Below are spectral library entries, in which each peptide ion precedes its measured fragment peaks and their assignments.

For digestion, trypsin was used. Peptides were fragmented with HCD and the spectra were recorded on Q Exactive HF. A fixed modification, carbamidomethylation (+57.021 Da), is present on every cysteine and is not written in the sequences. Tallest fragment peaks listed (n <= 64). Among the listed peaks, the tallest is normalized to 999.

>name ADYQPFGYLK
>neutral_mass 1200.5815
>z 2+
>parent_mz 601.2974
Mass       I(rel)     assignment
--------------------------------
724.402    999        y6
136.076    954        Y immonium
120.081    291        F immonium
292.129    283        YQ internal
181.097    186
302.091    181
835.435    153        y7-17
465.216    124        PFGY internal
129.103    120        y1-18
350.136    111        b3
187.071    108        b2
159.077    102        a2
597.408    92
147.113    57         y1
940.503    57
141.066    57
349.151    51
231.061    51
251.102    50         DY-28 internal
361.199    49
480.280    45         y4
136.087    42
437.219    41
304.128    41
262.120    40
279.097    40         DY internal
578.304    39
130.087    36         y1-17
260.197    35         y2
302.150    35         PFG internal
367.158    35
627.350    35         y5
101.072    34         Q immonium
1015.523   33         y8
242.151    33
245.092    33
175.119    32
289.095    30
215.137    30
738.441    29
672.900    28
550.307    28
242.185    24         y2-18
Reliability: 99%

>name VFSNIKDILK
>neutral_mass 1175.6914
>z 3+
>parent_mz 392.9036
Mass       I(rel)     assignment
--------------------------------
120.081    999        F immonium
539.319    511        y9^2+
147.113    469        y1
465.784    390        y8^2+
219.149    373        a2
130.086    340        y1-17
129.102    316        y1-18
616.404    244        y5
207.113    216        FS-28 internal
202.082    194        SN internal
729.488    170        y6
209.321    162
373.279    144        y3
260.197    133        y2
201.124    132        DI-28 internal
488.301    120
843.530    105        y7
170.060    105
349.151    100        FSN internal
818.441    100
705.360    98
598.393    97         y5-18
930.564    91         y8
931.540    86
159.092    81
235.108    78         FS internal
530.311    78         y9-18^2+
422.269    75         y7^2+
558.288    74
470.297    68         y4-18
478.303    67
671.370    67
302.102    47
191.953    35
247.144    35         b2
242.185    34         y2-18
784.456    34
294.181    32
200.139    32         NI-28 internal
302.065    32
434.239    30
331.139    30         FSN-18 internal
229.119    28         DI internal
120.091    28
103.055    28
413.755    28         y7-17^2+
228.134    27         NI internal
706.410    25
800.448    25
687.346    25
584.342    25
826.508    24         y7-17
357.217    24
187.144    24         y3^2+
470.779    23
269.967    23
384.226    23
804.417    23
339.206    23
462.237    23         FSNI internal
339.398    22
199.180    21
399.758    20
157.061    20
Reliability: 99%

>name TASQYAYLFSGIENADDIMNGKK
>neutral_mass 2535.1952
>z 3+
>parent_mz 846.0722
Mass       I(rel)     assignment
--------------------------------
145.097    999        a2
173.092    877        b2
216.098    544        SQ internal
1234.577   348        y11
1105.534   290        y10
819.893    287        y15^2+
1075.026   283        y19^2+
1491.694   275        y14
993.493    256        y18^2+
136.076    248        Y immonium
957.961    247        y17^2+
577.312    239        y5
876.439    221        y16^2+
235.107    214        YA internal
1404.674   205        y13
370.171    201        b4-18
920.446    194        y8
120.081    170        F immonium
348.189    163        AYL internal
101.071    161        Q immonium
993.980    158
690.396    157        y6
277.150    155
1492.721   154
398.169    152        YAY internal
379.161    148        SQY internal
446.271    146        y4
105.066    139
1182.571   128        y21^2+
332.227    128        y3
450.191    128
302.068    126
302.108    108
260.124    87         b3
746.364    87         y14^2+
805.426    86         y7
991.480    74         y9
533.232    70         b5-18
604.272    69         b6-18
147.113    68         y1
702.841    66         y13^2+
388.183    66         b4
1638.778   66         y15
1217.518   63
259.140    61
1183.053   61
511.253    59         YAYL internal
207.112    59         YA-28 internal
1347.655   58         y12
200.140    57
622.281    53         b6
181.061    51
432.190    51
292.131    50         QY internal
459.212    49
737.843    44         y14-17^2+
242.112    44         b3-18
551.246    44         b5
2268.687   43
881.427    41
244.091    40         EN internal
526.229    38         QYAY internal
118.594    38
199.072    38
Reliability: 99%

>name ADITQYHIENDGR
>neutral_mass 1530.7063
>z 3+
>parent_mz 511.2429
Mass       I(rel)     assignment
--------------------------------
616.786    999        y10^2+
424.717    941
232.140    707        y2
840.400    543        y7
703.333    510        y6
590.253    499        y5
141.066    492
502.233    446        y8^2+
217.137    420
159.076    407        a2
1003.458   398        y8
230.114    357        TQ internal
420.702    357        y7^2+
673.328    334        y11^2+
302.090    317
187.071    299        b2
145.097    289
175.119    288        y1
468.707    249
848.430    249
110.071    249        H immonium
730.839    243        y12^2+
777.413    226
193.097    225
557.752    223        y9-17^2+
416.261    214
201.123    205
782.435    198
751.375    182
173.092    176
129.102    171
303.178    171
136.076    165        Y immonium
251.151    153        HI internal
104.053    150
557.256    149        y9-18^2+
566.260    146        y9^2+
478.775    135
801.480    132
215.139    130        IT internal
119.081    127
461.213    81         y4
454.711    80
530.235    78         TQYH internal
643.324    77
688.397    76
301.128    73         YH internal
325.188    72
401.248    70
172.116    67
221.091    65
187.145    65         IT-28 internal
694.352    65
101.072    64         Q immonium
1131.511   63         y9
579.320    61
270.109    60
1001.440   59
615.335    59
811.376    58         b7-18
271.107    58
613.347    57
245.131    57
502.722    55
Reliability: 99%

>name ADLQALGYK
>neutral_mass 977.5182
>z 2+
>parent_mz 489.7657
Mass       I(rel)     assignment
--------------------------------
551.322    999        y5
166.086    893
147.113    723        y1
382.658    579
129.102    578        y1-18
679.380    538        y6
302.088    488
141.066    479
130.087    465        y1-17
792.458    432        y7
367.197    431        y3
326.185    427
173.129    408
201.123    382
120.081    374
360.190    356
136.076    354        Y immonium
662.353    345        y6-17
1018.566   316
187.070    314        b2
375.164    275
374.102    270
197.128    266
185.165    266
242.150    258        ALG internal
191.118    255
175.119    164
868.436    157
366.142    156
169.134    145
193.097    142
159.077    142        a2
531.200    135
183.112    134
332.137    133
199.181    118
907.483    117        y8
310.175    116        y2
609.846    112
347.638    110
200.103    109
249.159    108
247.111    108
299.171    108
213.123    107
331.234    107
225.122    106
480.280    104        y4
640.331    104
368.152    101
276.156    100
257.124    98
401.092    98
186.088    97
157.134    93
416.264    90
509.790    90
981.514    86
258.145    86
559.315    84
254.151    83
411.673    81
110.071    78
293.113    78
Reliability: 99%